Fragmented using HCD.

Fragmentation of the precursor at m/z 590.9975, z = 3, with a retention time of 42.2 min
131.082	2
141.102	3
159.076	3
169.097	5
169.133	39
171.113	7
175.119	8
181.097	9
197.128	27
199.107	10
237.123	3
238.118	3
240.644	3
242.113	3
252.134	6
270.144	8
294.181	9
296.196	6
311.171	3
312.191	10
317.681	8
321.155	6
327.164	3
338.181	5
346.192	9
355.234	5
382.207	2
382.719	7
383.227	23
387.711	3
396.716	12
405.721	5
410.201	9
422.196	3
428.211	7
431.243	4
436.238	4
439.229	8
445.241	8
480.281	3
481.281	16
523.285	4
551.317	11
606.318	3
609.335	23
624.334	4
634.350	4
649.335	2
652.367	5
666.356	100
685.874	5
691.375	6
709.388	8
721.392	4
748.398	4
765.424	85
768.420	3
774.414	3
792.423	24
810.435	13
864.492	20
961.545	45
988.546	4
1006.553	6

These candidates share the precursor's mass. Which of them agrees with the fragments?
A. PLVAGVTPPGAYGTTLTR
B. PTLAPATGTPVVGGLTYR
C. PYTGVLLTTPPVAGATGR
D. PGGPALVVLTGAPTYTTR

Selected: B, PTLAPATGTPVVGGLTYR.

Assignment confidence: almost certain, 99%
Peak identities: 131.082 = int(TG-CO), 141.102 = int(AP-CO), 159.076 = int(TG), 169.097 = int(AP), 169.133 = int(PV-CO), 171.113 = a2, 175.119 = y1, 181.097 = b2-H2O, 197.128 = int(PV), 199.107 = b2, 252.134 = int(PAT-H2O), 270.144 = int(PAT), 294.181 = b3-H2O, 296.196 = int(PVV), 312.191 = b3, 321.155 = y2-NH3, 327.164 = int(PATG), 338.181 = y2, 355.234 = a4, 383.227 = b4, 428.211 = int(PATGT), 439.229 = y3, 480.281 = b5, 481.281 = y9(2+), 523.285 = y10-NH3(2+), 551.317 = b6, 609.335 = y5, 634.350 = b7-H2O, 649.335 = y6-NH3, 652.367 = b7, 666.356 = y6, 685.874 = y14-H2O(2+), 691.375 = b8-H2O, 709.388 = b8, 721.392 = y15-H2O(2+), 748.398 = y7-NH3, 765.424 = y7, 792.423 = b9-H2O, 810.435 = b9, 864.492 = y8, 961.545 = y9, 988.546 = b11-H2O, 1006.553 = b11